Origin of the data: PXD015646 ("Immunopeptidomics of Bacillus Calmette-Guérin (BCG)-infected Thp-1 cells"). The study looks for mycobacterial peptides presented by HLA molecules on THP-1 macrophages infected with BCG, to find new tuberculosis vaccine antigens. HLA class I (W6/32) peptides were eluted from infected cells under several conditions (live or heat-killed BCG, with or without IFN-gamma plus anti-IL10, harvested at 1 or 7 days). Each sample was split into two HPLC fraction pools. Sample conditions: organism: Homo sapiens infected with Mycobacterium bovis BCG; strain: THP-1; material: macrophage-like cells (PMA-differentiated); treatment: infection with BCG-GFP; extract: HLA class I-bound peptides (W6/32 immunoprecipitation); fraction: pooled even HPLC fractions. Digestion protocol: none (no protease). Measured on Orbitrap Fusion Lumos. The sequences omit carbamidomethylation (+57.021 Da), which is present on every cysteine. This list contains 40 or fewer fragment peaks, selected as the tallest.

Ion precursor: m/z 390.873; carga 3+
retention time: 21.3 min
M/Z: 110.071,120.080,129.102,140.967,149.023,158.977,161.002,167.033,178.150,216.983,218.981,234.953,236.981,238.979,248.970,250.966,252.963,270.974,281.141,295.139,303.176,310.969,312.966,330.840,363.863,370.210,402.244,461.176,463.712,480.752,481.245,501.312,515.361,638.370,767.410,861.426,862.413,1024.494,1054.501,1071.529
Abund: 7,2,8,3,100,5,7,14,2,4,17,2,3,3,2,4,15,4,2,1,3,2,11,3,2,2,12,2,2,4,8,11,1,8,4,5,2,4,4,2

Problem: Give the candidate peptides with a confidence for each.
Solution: KQM[+15.9949]EHVQRV
Confidence: confident

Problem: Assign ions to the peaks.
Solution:
- 402.244: y3
- 501.312: y4
- 638.370: y5
- 767.410: y6
- 1024.494: y8-H2O
- 120.080: b2-H2O 2+
- 110.071: Imm-H

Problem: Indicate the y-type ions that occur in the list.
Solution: y3, y4, y5 and y6.

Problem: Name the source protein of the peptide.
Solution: THO complex subunit 2 (THOC2, Q8NI27, Homo sapiens), residues 944 to 952.